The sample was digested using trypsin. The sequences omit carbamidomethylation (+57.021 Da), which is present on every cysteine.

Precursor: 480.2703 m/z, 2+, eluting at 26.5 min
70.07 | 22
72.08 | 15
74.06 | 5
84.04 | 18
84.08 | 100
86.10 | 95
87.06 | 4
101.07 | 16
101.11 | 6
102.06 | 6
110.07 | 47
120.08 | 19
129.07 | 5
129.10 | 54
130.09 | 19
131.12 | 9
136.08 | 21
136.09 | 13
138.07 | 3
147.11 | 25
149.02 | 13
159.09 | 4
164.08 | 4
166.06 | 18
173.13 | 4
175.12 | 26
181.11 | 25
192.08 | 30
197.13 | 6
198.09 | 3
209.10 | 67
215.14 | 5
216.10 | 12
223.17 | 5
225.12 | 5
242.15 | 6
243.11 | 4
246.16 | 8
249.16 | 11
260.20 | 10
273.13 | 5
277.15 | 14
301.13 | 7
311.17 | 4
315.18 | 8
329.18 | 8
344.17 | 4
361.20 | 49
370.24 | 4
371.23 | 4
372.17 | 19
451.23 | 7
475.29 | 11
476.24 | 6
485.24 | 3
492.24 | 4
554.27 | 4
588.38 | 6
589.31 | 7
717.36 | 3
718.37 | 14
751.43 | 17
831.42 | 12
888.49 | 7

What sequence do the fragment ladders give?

In neutral form, the 2+ precursor at m/z 480.2703 has a mass of 958.526 Da.

y ions read from the C-terminal end; the starting point is water plus a proton (19.018):
y1 147.11: +128.09 = K
y2 260.20: +113.09 = L/I
y4 475.29: +215.09 = a gap consistent with N + T, or Q + S
y5 588.38: +113.09 = L/I
y6 751.43: +163.05 = Y
y7 888.49: +137.06 = H
What remains between the final y ion and the whole peptide (MH+)? 71.04 = A

From a start of one proton (1.007), the b ions read from the N-terminal end:
b2 209.10: +208.09 = a gap consistent with A + H
b3 372.17: +163.07 = Y

These steps get as far as AHYL(215.09 Da)LK, leaving the gaps open. Any L could be I.

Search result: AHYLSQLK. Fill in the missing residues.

SQ accounts for the 215.09 gap (calc. 215.091).
Its calculated mass is 958.524 Da, and the precursor gives 958.526.

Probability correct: 99%
Peak assignments:
immonium Q-NH3	84.04
immonium K-NH3	84.08
immonium L/I	86.10
immonium Q	101.07
immonium K	101.11
immonium H	110.07
y1-H2O	129.10
y1-NH3	130.09
immonium Y	136.08
y1	147.11
a2	181.11
b2	209.10
y2	260.20
int LSQ-H2O	311.17
int LSQ	329.18
a3	344.17
y3-H2O	370.24
y3-NH3	371.23
b3	372.17
y4	475.29
int YLSQ	492.24
b5-H2O	554.27
y5	588.38
y6	751.43
y7	888.49